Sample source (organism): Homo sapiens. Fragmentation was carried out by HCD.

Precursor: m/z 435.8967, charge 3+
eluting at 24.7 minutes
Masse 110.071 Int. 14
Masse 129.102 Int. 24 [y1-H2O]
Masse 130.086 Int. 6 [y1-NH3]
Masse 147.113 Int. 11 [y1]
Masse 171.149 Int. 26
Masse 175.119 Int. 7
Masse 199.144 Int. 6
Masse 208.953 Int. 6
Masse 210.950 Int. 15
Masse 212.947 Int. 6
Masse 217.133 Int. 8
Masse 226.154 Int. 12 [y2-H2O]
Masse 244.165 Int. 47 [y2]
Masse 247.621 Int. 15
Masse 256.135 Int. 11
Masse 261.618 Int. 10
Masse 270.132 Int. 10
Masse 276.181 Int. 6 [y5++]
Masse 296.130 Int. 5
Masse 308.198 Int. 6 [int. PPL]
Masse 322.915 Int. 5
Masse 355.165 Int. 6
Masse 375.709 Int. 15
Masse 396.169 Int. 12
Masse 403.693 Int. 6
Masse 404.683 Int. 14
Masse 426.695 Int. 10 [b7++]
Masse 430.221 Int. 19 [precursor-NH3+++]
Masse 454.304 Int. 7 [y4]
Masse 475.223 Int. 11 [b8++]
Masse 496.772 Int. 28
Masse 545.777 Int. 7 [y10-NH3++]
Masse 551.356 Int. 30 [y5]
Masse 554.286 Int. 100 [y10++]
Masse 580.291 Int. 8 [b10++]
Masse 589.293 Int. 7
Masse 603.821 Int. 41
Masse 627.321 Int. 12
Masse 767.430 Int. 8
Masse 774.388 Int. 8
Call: (ac)-RNDEPTPPLPK
ID confidence: high, 98%
Competing matches: none found
Modifications: acetylation on the N-terminus
Chemical formula: C57H92N16O19
Measured neutral mass: 1304.668 Da
Stretches of unproven order: N2-T6